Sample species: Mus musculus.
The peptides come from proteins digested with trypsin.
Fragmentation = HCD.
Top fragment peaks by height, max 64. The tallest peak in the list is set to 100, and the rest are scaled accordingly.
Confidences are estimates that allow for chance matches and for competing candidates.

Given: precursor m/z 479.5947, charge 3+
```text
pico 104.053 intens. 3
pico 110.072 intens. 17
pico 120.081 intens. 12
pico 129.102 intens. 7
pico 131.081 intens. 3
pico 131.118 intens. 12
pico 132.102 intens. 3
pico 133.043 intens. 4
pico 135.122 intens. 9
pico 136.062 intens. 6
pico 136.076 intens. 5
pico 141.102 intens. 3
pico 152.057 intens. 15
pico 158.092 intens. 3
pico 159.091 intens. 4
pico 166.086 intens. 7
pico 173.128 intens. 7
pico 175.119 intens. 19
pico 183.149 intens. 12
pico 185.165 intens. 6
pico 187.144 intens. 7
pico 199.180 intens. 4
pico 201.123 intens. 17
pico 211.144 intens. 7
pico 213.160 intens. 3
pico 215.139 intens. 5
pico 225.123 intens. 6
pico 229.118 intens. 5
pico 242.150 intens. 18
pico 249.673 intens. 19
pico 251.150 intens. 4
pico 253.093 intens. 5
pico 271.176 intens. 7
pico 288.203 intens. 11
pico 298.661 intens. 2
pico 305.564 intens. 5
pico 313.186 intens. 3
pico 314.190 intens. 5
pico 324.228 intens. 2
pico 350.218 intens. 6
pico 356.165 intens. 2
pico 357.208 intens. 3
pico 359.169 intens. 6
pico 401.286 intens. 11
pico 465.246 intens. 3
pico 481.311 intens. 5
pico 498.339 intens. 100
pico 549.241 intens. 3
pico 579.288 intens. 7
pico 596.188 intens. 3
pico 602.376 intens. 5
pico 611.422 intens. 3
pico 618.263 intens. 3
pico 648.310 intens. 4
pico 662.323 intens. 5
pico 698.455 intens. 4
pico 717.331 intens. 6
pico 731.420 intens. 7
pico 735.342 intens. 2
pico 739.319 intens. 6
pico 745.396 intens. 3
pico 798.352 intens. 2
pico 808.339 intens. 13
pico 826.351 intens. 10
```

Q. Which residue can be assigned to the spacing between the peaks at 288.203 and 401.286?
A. Between the peaks lies a gap of 113.083, matching leucine or isoleucine (L/I), for which the residue mass is 113.084.

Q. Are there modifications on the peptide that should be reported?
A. Yes, the peptide carries carbamidomethylation on C7.

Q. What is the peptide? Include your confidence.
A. {"VLHDGGC[+57.0215]SLPILR": "99%"}

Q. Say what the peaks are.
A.
- 498.34: y4
- 249.67: y4++
- 175.12: y1
- 201.12: internal-SL
- 110.07: immonium H
- 808.34: b8-H2O
- 183.15: internal-LP-CO
- 401.29: y3
- 288.20: y2
- 826.35: b8
- 579.29: b6
- 173.13: internal-SL-CO
- 271.18: y2-NH3
- 211.14: internal-LP
- 185.17: a2
- 350.22: b3
- 739.32: b7
- 481.31: y4-NH3
- 253.09: internal-HD
- 251.15: internal-LH
- 133.04: immonium C(cam)
- 698.46: y6
- 465.25: b4
- 158.09: y1-NH3
- 611.42: y5
- 213.16: b2
- 798.35: a8
- 324.23: internal-LPI

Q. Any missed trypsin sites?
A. It has none.